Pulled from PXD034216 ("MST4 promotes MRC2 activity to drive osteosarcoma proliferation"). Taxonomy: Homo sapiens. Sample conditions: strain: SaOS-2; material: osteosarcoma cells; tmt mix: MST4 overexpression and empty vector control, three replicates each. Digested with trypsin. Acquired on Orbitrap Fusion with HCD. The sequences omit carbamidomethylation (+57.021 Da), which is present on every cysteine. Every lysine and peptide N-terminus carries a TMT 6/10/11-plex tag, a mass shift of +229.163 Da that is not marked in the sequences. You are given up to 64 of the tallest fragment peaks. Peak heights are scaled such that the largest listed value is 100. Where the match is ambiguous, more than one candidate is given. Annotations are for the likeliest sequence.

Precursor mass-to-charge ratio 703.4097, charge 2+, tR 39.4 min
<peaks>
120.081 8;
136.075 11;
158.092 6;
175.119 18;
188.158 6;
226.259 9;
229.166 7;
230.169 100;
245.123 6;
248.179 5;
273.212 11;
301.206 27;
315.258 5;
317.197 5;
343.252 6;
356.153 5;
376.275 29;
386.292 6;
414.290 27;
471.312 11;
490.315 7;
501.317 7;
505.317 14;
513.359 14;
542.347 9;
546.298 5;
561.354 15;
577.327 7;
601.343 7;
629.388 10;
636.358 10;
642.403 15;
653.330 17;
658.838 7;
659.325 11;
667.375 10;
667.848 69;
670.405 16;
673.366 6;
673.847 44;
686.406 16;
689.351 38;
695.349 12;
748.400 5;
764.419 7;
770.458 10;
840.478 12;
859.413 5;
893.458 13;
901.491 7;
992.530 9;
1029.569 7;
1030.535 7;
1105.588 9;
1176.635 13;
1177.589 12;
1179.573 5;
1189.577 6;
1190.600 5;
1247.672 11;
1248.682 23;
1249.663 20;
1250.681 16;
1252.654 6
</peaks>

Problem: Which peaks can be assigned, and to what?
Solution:
mz,ion
376.28,y_1 +K
505.32,y_2 +E
636.36,y_3 +M
764.42,y_4 +Q
893.46,y_5 +E
992.53,y_6 +V
301.21,b_1 +A
414.29,b_2 +L
513.36,b_3 +V
642.40,b_4 +E
770.46,b_5 +Q
901.49,b_6 +M
1030.54,b_7 +E
273.21,a_1
386.29,a_2
230.17,whole tag

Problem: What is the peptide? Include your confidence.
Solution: ALVEQMEK
Probability correct: 99%

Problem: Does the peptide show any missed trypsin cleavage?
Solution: Missed cleavages: none.

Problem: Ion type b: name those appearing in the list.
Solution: b1, b2, b3, b4, b5, b6 and b7.

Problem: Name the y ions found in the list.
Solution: y1, y2, y3, y4, y5 and y6.

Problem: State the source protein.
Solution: Dual E2 ubiquitin-conjugating enzyme/E3 ubiquitin-protein ligase BIRC6 (BIRC6, Q9NR09), residues 2251 to 2258.